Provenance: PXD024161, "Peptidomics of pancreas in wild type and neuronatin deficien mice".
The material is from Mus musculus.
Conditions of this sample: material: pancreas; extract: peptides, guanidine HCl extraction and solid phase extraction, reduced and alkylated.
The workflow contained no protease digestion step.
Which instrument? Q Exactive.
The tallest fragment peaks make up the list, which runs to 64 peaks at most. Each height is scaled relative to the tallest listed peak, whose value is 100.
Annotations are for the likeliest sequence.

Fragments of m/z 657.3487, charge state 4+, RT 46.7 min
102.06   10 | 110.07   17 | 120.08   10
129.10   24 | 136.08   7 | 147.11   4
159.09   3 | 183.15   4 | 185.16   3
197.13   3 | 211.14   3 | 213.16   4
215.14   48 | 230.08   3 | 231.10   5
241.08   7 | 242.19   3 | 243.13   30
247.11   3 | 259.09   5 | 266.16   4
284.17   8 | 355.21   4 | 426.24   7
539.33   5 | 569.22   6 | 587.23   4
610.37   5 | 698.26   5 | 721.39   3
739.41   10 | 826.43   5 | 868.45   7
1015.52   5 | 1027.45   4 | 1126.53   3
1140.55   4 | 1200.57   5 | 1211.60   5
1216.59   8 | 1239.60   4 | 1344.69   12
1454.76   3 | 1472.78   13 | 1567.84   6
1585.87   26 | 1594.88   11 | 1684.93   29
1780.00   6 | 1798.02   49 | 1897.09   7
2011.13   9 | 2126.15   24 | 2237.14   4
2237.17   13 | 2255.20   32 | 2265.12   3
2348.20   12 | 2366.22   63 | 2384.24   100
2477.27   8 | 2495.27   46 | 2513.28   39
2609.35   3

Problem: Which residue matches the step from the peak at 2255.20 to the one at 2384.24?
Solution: Gap of 129.04 observed, consistent with residue mass 129.04 for glutamate (E).

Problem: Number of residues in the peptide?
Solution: 23 residues in total.

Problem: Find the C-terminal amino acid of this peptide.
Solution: Lysine [K].

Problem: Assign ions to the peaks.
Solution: 147.11 = y1 +K, 284.17 = y2 +H, 355.21 = y3 +A, 426.24 = y4 +A, 539.33 = y5 +L, 610.37 = y6 +A, 739.41 = y7 +E, 868.45 = y8 +E, 1015.52 = y9 +F, 1216.59 = y11 +SN, 1344.69 = y12 +K, 1472.78 = y13 +K, 1585.87 = y14 +L, 1684.93 = y15 +V, 1798.02 = y16 +L, 1897.09 = y17 +V, 2011.13 = y18 +N, 2126.15 = y19 +D, 2255.20 = y20 +E, 2384.24 = y21 +E, 2513.28 = y22 +E, 243.13 = b2 +LE, 129.10 = y1-H2O, 266.16 = y2-H2O, 721.39 = y7-H2O, 1454.76 = y13-H2O, 1780.00 = y16-H2O, 2237.17 = y20-H2O, 2366.22 = y21-H2O, 2495.27 = y22-H2O, 215.14 = a2, 185.16 = internal-VL-CO, 213.16 = internal-VL, 230.08 = internal-DN, 231.10 = internal-EE-CO, 241.08 = internal-EE-H2O, 242.19 = internal-LK, 259.09 = internal-EE, 102.06 = imm. E, 110.07 = imm. H, 120.08 = imm. F

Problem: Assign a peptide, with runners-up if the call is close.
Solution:
1) LEEEDNVLVLKKSNFEEALAAHK (high, 99%)

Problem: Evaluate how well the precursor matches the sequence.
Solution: Against the calculated m/z of 657.3485, the error is +0.3 ppm.